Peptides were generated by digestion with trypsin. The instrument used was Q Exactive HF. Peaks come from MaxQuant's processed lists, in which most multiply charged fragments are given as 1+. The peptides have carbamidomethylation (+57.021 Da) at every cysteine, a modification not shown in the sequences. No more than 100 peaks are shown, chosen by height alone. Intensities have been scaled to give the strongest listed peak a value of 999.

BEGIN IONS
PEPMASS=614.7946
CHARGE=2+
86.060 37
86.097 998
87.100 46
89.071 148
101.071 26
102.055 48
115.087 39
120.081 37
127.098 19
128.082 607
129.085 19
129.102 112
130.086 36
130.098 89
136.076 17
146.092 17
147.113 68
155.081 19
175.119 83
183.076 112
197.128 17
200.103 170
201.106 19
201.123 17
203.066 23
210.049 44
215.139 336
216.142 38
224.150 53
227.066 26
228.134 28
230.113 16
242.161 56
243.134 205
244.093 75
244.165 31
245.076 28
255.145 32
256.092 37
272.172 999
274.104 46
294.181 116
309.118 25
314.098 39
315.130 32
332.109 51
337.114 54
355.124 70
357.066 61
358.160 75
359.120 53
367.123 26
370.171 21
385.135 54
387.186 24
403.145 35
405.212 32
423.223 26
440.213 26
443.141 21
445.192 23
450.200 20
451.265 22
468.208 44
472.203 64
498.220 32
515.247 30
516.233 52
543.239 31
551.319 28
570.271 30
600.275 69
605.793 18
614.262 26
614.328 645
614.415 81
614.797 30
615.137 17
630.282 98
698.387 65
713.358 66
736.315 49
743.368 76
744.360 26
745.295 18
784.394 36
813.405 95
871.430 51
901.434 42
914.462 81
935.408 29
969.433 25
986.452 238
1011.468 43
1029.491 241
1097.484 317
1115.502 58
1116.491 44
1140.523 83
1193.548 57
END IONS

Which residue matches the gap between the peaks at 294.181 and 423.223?
Gap: 129.042 | Match: glutamate (E) | Residue mass: 129.043

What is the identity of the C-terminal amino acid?
K (lysine).

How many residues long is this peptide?
10 residues long.

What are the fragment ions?
mz,ion
1029.491,y(8)
200.103,b(2)
294.181,y(2)
129.102,y(1)-H2O
183.076,b(2)-NH3
1140.523,y(9)-NH3
914.462,y(7)
147.113,y(1)
698.387,y(5)
102.055,E immonium
468.208,b(8)++
1011.468,y(8)-H2O
120.081,F immonium
130.086,y(1)-NH3
315.130,b(3)
405.212,y(3)-H2O
570.271,y(9)-H2O++
515.247,y(8)++
614.797,parent++
935.408,b(8)
551.319,y(4)
423.223,y(3)
101.071,Q immonium
201.106,b(2) isotope
605.793,parent-H2O++

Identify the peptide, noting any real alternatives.
#1 AQDTDFKEFK - 0.99